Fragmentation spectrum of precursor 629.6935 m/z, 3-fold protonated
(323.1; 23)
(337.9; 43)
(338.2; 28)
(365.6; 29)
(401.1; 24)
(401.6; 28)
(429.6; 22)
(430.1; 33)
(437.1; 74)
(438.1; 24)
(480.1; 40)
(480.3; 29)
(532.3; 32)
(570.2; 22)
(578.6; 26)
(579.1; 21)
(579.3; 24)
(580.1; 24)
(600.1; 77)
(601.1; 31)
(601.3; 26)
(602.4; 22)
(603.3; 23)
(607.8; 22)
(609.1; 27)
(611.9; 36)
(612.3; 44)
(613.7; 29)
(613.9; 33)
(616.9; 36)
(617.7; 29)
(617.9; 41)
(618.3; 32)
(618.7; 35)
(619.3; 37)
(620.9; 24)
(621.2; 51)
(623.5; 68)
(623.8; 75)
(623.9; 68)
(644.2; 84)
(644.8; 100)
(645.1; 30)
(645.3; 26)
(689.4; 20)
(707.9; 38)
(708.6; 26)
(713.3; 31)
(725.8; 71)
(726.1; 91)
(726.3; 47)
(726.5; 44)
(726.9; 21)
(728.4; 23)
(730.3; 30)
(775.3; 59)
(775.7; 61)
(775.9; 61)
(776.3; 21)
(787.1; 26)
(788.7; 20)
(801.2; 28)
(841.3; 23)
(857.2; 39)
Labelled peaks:
337.9: y2 +YR
437.1: y3 +V
600.1: y4 +Y
713.3: y5 +L
841.3: y6 +Q
579.3: y10 2+
532.3: b2 +[TMTpro]-NL
730.3: b4 +VV
801.2: b5 +A
480.1: b7 2+ +GT
644.2: b10 2+ +SQL
726.1: b11 2+ +Y
775.7: b12 2+ +V
857.2: b13 2+ +Y
603.3: a3
623.8: precursor-H2O 3+
438.1: y3 iso1
601.1: y4 iso1
Ranking:
#1 [TMTpro]-NLVVAGTSQLYVYR [0.99]
Calculated monoisotopic mass: 1886.0586 Da
Precursor error: +0.0 ppm
Matched intensity: 34%
Bond coverage: 10 of 13
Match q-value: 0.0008
From protein: Cleavage and polyadenylation specificity factor subunit 1 (CPSF1, Q10570)
Position in protein: 29-42
Precursor neutral mass: 1886.059 Da
Residues the ladder does not order: N1-L2, G6-T7

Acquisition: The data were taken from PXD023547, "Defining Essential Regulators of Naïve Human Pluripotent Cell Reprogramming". Sample from Homo sapiens. Dual cross-linking (DSG, formaldehyde), feeder depletion, nuclear chromatin sonication, anti-PCGF3+5 immunoprecipitation, on-bead trypsin digestion, TMT 16-plex labelling (qPLEX-RIME), Orbitrap Fusion Lumos LC-MS/MS; processed in Proteome Discoverer. Recorded for this sample: material: pluripotent stem cell chromatin; extract: anti-PCGF3+5 chromatin immunoprecipitation (RIME). The protein sample was treated with trypsin for digestion. Precursors were fragmented using CID; instrument: Orbitrap Fusion Lumos. Fragment masses are of low resolution, good to about 0.5 m/z.